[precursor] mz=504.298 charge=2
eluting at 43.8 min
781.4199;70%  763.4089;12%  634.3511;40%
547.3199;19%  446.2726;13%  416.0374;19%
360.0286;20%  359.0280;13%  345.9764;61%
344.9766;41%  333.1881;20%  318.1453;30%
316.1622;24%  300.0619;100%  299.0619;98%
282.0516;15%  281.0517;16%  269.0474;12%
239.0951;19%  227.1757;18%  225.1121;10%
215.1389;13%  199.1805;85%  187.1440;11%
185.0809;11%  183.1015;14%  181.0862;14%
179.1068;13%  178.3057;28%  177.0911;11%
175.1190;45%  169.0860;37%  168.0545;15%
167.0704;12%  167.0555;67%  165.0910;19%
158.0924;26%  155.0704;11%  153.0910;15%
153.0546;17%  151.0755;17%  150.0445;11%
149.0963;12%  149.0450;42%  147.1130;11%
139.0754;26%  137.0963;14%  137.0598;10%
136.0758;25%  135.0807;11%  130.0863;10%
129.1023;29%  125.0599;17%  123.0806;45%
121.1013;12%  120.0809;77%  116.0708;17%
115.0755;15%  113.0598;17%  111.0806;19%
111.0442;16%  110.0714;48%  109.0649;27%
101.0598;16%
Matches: {"LIFSTITGR": "very strong, 99%"}
Mods: none
Intensity explained: 27%
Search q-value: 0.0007
Source protein: 26S proteasome regulatory subunit 6B (O3P69_006803, A0AAW0U2W7)
Residues: 341-349
Species: Scylla paramamosain
Fragment ions:
199.18 a2
120.08 immonium F
781.42 y7
175.12 y1
634.35 y6
158.09 y1-NH3
316.16 y3-NH3
333.19 y3
547.32 y5
227.18 b2
446.27 y4
763.41 y7-H2O

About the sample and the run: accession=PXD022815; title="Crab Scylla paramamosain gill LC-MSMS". organism=Scylla paramamosain. The protease used was trypsin. Fragmentation by HCD; spectra measured on Orbitrap Fusion Lumos.